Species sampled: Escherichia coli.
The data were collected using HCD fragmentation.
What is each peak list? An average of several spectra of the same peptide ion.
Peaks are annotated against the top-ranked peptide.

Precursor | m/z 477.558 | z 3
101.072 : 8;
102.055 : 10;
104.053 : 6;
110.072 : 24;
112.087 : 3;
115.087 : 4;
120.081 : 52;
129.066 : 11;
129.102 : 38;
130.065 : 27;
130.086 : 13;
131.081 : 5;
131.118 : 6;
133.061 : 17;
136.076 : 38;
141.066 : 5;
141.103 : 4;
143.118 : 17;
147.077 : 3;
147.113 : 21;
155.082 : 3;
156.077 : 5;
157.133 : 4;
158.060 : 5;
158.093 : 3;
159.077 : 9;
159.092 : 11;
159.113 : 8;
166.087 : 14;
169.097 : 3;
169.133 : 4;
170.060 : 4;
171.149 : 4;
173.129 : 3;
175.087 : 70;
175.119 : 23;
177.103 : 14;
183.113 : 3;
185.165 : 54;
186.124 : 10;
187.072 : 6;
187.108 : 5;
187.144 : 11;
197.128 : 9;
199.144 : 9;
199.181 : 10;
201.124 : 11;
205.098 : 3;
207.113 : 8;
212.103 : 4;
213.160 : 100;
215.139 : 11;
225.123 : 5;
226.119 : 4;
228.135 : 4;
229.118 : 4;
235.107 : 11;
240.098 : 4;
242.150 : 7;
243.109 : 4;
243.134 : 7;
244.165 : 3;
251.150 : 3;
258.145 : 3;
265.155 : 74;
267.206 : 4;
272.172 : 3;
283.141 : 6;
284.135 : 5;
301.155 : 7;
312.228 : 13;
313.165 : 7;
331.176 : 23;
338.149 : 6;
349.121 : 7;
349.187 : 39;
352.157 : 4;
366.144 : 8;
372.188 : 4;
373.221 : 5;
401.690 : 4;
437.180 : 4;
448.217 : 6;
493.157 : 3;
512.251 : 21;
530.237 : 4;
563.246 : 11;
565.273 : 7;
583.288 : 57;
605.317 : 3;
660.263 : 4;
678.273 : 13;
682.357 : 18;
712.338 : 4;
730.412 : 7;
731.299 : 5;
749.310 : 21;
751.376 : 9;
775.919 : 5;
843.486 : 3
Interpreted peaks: y1 at 147.113; y2 at 349.187; y3 at 512.251; y4 at 583.288; y5 at 682.357; b2 at 186.124; b3 at 301.155; b4 at 448.217; b5 at 563.246; b6 at 678.273; b7 at 749.310; y1-H2O at 129.102; y1-NH3 at 130.086; y2-H2O at 331.176; y4-H2O at 565.273; b2-NH3 at 169.097; b3-H2O at 283.141; b6-H2O at 660.263; b7-H2O at 731.299; int AVA at 242.150; int AYW(+15.99) at 437.180; int DFDD at 493.157; imm F at 120.081; imm Y at 136.076; imm W at 159.092
Putative IDs:
- GKDFDDAVAYW(+15.99)K: 99%
From protein: 3-isopropylmalate dehydratase large subunit (leuC, P0A6A6); Residues the ladder does not order: G1-K2